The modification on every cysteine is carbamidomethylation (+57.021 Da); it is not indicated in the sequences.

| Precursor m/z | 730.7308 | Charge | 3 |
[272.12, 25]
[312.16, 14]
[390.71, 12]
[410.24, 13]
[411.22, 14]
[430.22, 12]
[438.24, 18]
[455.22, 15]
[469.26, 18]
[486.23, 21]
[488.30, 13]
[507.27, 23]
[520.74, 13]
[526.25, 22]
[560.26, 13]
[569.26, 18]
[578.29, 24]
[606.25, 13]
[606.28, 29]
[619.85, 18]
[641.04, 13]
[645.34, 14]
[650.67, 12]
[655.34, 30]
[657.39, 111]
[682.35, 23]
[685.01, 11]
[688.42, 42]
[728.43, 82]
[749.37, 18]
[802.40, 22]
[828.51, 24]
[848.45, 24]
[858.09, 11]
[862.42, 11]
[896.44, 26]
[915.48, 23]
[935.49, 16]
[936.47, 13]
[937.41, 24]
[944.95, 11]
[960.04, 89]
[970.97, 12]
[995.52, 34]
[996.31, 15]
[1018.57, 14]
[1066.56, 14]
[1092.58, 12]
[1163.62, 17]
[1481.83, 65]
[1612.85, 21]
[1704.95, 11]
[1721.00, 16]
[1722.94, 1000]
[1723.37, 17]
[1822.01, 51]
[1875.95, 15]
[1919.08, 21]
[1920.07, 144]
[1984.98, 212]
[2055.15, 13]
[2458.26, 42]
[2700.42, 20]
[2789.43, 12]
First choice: DGVPVPGSPFPLEAVAPTKPSK (90%)
Mods: none
Chemical formula: C101H160N24O30
Calculated mass: 2189.1732 Da
Mass error: -1.2 ppm
Intensity explained: 54%
Backbone bonds with an ion: 7 of 21
Source protein: Filamin-A (FLNA, P21333)
Location: 1048-1069
Taxon: Homo sapiens
Assigned peaks: {"272.12": "b3", "657.39": "y6", "728.43": "y7", "960.04": "y19^2+", "1163.62": "b12", "1481.83": "y14", "1612.85": "b17-H2O", "1704.95": "y17-H2O", "1722.94": "y17", "1822.01": "y18", "1919.08": "y19"}

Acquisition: The sample comes from Homo sapiens. Digested with trypsin. Source instrument: timsTOF Pro. The peak lists were processed by MaxQuant, which moves fragments of known charge to their 1+ m/z.